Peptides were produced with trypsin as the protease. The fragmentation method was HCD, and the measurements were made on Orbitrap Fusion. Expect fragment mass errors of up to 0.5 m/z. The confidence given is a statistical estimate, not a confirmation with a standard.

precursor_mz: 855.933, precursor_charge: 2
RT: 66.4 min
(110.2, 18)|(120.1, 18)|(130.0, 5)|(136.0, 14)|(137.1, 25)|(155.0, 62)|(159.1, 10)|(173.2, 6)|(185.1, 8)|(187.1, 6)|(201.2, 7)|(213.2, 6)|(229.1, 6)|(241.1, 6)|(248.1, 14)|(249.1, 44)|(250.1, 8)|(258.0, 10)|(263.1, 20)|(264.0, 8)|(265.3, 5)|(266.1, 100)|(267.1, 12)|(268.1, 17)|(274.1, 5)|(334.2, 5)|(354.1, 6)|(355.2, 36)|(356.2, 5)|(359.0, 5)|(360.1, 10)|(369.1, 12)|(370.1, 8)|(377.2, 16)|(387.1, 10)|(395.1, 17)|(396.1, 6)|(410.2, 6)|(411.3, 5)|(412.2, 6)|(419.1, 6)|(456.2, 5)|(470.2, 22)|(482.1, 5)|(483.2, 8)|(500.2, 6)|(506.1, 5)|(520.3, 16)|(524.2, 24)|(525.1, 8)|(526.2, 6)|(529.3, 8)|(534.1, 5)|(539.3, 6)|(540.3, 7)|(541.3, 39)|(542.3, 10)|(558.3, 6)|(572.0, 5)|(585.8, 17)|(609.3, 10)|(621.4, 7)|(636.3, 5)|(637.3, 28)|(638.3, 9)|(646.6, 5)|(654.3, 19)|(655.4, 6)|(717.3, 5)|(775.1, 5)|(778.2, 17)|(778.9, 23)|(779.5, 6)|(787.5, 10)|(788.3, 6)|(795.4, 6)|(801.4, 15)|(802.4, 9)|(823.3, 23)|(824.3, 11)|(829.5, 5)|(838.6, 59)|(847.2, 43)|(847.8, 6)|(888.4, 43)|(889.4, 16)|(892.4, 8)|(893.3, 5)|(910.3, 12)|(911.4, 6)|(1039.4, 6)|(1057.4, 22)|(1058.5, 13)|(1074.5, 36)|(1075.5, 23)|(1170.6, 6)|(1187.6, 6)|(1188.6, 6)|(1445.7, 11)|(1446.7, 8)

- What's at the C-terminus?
  Lysine, written K.

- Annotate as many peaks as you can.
  155.0 y1 +K[Label:13C(6)15N(2)], 268.1 y2 +L, 355.2 y3 +S, 470.2 y4 +D, 541.3 y5 +A, 654.3 y6 +I, 801.4 y7 +F, 888.4 y8 +S, 1074.5 y9 +W, 1187.6 y10 +L, 1445.7 y12 +EE, 787.5 y13^2+ +Q, 266.1 b2 +HQ, 395.1 b3 +E, 524.2 b4 +E, 823.3 b6 +LW, 910.3 b7 +S, 1057.4 b8 +F, 137.1 y1-H2O, 636.3 y6-H2O, 248.1 b2-H2O, 249.1 b2-NH3, 377.2 b3-H2O, 506.1 b4-H2O, 892.4 b7-H2O, 1039.4 b8-H2O, 609.3 a5, 795.4 a6, 637.3 b5 or y6-NH3, 847.2 p-H2O^2+, 120.1 F immonium, 159.1 W immonium, 356.2 y3 isotope, 396.1 b3 isotope, 525.1 b4 isotope, 542.3 y5 isotope, 655.4 y6 isotope, 802.4 y7 isotope, 824.3 b6 isotope, 889.4 y8 isotope, 911.4 b7 isotope, 1058.5 b8 isotope, 1075.5 y9 isotope, 1446.7 y12 isotope

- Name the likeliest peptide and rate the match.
  HQEELWSFIADSLK[Label:13C(6)15N(2)]
Confidence: secure, 99%

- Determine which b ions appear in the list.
  b2, b3, b4, b6, b7 and b8.